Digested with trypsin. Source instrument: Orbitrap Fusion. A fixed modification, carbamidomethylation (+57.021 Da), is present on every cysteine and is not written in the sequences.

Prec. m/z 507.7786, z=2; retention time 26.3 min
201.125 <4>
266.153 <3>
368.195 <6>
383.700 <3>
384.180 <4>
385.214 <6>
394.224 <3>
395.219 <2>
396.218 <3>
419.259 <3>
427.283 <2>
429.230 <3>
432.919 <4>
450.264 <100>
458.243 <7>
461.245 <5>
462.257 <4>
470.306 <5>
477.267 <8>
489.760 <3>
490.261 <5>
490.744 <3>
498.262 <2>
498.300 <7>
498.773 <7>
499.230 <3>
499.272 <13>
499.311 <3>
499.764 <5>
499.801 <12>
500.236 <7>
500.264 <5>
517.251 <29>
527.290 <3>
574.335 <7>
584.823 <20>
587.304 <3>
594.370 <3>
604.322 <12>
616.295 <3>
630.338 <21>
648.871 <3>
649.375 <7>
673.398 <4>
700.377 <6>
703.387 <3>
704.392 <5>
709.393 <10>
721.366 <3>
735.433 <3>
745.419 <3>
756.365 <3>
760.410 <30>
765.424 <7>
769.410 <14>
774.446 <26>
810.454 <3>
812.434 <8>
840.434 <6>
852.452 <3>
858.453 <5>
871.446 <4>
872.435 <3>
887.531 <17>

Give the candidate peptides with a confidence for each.
DLRIPNMR, probability 0.99

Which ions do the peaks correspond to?
* 201.125 = a2
* 368.195 = b3-NH3
* 385.214 = b3
* 450.264 = y7²⁺
* 470.306 = a4
* 498.300 = b4
* 498.773 = prec-H2O²⁺
* 517.251 = y4
* 630.338 = y5
* 709.393 = b6
* 769.410 = y6-NH3
* 812.434 = a7
* 840.434 = b7

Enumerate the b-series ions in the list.
b3, b4, b6 and b7.